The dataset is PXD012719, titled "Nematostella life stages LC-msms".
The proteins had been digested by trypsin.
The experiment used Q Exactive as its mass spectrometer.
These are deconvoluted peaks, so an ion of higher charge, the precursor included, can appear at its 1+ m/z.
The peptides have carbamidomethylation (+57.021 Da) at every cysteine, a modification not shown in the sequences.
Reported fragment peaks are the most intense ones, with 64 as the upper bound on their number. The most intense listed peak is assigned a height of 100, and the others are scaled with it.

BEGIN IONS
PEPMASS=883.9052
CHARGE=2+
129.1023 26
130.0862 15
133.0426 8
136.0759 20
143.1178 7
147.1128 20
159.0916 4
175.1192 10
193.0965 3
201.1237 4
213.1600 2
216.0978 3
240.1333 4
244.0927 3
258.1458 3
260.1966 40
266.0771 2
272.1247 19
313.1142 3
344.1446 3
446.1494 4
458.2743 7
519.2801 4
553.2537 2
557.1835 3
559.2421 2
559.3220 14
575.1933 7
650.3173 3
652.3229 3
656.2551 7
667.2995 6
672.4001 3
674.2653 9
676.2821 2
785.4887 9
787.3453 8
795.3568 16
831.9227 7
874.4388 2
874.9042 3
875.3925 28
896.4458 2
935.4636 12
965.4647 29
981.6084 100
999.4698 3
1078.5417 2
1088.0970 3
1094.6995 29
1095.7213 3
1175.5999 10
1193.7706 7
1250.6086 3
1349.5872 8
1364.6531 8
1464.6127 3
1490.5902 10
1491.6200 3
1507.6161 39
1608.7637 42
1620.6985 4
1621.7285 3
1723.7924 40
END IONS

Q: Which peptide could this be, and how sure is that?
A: (carb)-DIMNSIDREMSGDLK
Certainty: 90%

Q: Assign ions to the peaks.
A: {"y14": 1608.7637, "y2": 260.1966, "b13": 1507.6161, "precursor-NH3(2+)": 875.3925, "y1-H2O": 129.1023, "y1": 147.1128, "b2": 272.1247, "y1-NH3": 130.0862, "y8": 935.4636, "b13-NH3": 1490.5902, "y12": 1364.6531, "y5": 519.2801, "b14": 1620.6985, "y6": 650.3173, "precursor-H2O(2+)": 874.9042, "y11": 1250.6086}

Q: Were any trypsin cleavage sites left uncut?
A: 1: after R8.

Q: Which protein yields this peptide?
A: Annexin (NEMVEDRAFT_v1g195888, A7T6G0), residues 193 to 207.

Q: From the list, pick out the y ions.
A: y1, y2, y5, y6, y8, y11, y12 and y14.

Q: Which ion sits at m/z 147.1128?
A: The m/z 147.1128 peak is y1, meaning the last residue (K), charge 1+.